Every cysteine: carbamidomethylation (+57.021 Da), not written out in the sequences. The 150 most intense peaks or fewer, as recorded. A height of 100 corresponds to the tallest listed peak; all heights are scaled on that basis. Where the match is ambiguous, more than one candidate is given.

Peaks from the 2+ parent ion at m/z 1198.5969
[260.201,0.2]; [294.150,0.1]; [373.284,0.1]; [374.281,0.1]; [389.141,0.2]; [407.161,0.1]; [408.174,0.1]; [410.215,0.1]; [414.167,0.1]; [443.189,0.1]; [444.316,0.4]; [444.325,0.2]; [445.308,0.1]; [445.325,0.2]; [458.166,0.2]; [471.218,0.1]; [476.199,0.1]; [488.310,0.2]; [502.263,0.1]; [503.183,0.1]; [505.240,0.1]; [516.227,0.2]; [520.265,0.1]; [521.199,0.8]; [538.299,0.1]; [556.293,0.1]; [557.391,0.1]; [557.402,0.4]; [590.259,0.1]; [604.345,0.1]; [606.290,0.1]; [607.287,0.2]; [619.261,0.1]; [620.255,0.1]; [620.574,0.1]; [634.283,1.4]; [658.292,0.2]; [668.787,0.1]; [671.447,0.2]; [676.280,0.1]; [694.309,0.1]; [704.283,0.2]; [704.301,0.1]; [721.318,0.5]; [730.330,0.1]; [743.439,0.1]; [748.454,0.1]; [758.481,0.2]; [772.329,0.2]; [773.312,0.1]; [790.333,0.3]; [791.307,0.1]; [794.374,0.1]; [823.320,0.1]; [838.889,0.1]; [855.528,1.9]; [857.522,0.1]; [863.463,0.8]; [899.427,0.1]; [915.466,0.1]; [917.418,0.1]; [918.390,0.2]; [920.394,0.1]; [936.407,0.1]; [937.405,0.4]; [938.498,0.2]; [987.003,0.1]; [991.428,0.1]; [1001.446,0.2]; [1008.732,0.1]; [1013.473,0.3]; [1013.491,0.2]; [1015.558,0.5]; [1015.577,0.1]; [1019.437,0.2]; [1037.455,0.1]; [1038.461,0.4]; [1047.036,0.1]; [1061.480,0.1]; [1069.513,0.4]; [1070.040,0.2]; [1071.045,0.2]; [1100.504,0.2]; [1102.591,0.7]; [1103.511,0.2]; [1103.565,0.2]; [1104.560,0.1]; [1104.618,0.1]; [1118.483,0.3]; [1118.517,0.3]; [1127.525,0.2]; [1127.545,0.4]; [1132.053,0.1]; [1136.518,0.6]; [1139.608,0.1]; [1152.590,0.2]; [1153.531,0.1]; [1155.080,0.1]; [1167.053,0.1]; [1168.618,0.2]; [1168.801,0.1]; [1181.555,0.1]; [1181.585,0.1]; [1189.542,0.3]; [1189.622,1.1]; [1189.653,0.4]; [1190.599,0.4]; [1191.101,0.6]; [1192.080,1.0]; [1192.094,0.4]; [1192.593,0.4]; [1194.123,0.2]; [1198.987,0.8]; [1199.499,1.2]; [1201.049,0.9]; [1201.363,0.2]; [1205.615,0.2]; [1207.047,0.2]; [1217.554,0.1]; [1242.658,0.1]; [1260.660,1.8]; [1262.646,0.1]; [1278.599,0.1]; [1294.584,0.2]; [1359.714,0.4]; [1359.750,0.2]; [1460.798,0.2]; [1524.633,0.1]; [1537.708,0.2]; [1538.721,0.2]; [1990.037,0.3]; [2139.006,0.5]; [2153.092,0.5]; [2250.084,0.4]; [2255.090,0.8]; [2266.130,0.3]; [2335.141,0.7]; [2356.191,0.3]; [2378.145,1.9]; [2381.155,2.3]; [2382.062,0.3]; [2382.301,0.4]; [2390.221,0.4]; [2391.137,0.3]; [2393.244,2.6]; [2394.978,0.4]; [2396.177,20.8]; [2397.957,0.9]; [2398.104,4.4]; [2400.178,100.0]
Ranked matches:
1) ENYNISSQTVASSCPSNIALIK (prob. 60%)
2) other (prob. 40%)
Neutral mass: 2395.179 Da
Fragment ions: 2396.177 (precursor), 855.528 (y8), 1260.660 (y12), 634.283 (b5), 1189.622 (y11), 521.199 (b4), 1102.591 (y10), 1136.518 (b10), 1015.558 (y9), 2153.092 (y20), 721.318 (b6), 2250.084 (b21), 557.402 (y5), 444.316 (y4), 1359.714 (y13), 1118.517 (b10-H2O), 790.333 (b7-H2O), 1189.542 (b11-H2O), 1990.037 (y19), 918.390 (b8-H2O), 704.283 (b6-NH3), 758.481 (y7), 938.498 (y18++), 1460.798 (y14), 260.201 (y2), 1294.584 (b12), 1019.437 (b9-H2O), 389.141 (b3-H2O), 671.447 (y6), 1524.633 (b14-NH3), 373.284 (y3), 936.407 (b8), 1242.658 (y12-H2O), 791.307 (b7-NH3), 1037.455 (b9), 503.183 (b4-H2O), 606.290 (a5), 407.161 (b3), 987.003 (y19-NH3++)

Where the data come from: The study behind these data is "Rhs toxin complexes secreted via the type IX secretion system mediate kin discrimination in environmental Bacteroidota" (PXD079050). Derived from Chryseobacterium nematophagum. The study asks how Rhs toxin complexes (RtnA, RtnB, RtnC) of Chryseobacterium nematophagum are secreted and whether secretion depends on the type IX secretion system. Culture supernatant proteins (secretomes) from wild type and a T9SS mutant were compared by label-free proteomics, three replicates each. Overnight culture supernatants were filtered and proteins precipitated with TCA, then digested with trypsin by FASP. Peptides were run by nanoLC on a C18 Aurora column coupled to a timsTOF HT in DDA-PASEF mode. The proteins underwent trypsin digestion. Acquisition instrument: timsTOF HT.